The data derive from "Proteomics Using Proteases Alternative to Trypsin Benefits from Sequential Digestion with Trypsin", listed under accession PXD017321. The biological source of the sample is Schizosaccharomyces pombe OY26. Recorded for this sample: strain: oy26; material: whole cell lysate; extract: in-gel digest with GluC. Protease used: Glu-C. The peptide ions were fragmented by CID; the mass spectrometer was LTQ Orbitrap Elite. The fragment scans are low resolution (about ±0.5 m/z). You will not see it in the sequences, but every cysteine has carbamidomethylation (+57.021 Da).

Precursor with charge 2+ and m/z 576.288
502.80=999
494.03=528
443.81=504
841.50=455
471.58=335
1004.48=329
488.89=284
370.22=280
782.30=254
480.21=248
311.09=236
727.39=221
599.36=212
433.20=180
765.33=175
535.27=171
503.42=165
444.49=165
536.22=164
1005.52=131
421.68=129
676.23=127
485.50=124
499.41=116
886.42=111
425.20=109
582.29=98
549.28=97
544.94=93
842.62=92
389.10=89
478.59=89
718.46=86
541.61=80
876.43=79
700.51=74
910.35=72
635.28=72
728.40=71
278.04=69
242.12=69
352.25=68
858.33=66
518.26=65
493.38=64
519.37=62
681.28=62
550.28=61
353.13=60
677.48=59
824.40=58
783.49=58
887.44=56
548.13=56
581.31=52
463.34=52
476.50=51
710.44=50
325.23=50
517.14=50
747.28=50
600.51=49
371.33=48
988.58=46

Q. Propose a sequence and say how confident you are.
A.
  KIQTQQNYE 99%

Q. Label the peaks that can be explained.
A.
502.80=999 b8++
494.03=528 n/a
443.81=504 n/a
841.50=455 b7
471.58=335 n/a
1004.48=329 b8
488.89=284 n/a
370.22=280 b3
782.30=254 y6
480.21=248 n/a
311.09=236 y2
727.39=221 b6
599.36=212 b5
433.20=180 n/a
765.33=175 y6-NH3
535.27=171 n/a
503.42=165 n/a
444.49=165 n/a
536.22=164 n/a
1005.52=131 b8 isotope
421.68=129 n/a
676.23=127 n/a
485.50=124 n/a
499.41=116 n/a
886.42=111 n/a
425.20=109 y3
582.29=98 b5-NH3
549.28=97 n/a
544.94=93 n/a
842.62=92 b7 isotope
389.10=89 n/a
478.59=89 n/a
718.46=86 n/a
541.61=80 n/a
876.43=79 n/a
700.51=74 n/a
910.35=72 y7
635.28=72 n/a
728.40=71 b6 isotope
278.04=69 n/a
242.12=69 b2
352.25=68 b3-H2O
858.33=66 n/a
518.26=65 n/a
493.38=64 n/a
519.37=62 n/a
681.28=62 y5
550.28=61 n/a
353.13=60 n/a
677.48=59 n/a
824.40=58 b7-NH3
783.49=58 y6 isotope
887.44=56 n/a
548.13=56 n/a
581.31=52 b5-H2O
463.34=52 n/a
476.50=51 n/a
710.44=50 b6-NH3
325.23=50 n/a
517.14=50 n/a
747.28=50 n/a
600.51=49 b5 isotope
371.33=48 b3 isotope
988.58=46 n/a

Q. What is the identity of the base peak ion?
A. m/z 502.80, ion b8++, the first 8 residues (KIQTQQNY), charge 2+.

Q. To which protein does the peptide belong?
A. UV excision repair protein rhp23 (rhp23, O74803), residues 30 to 38.

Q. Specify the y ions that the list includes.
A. y2, y3, y5, y6 and y7.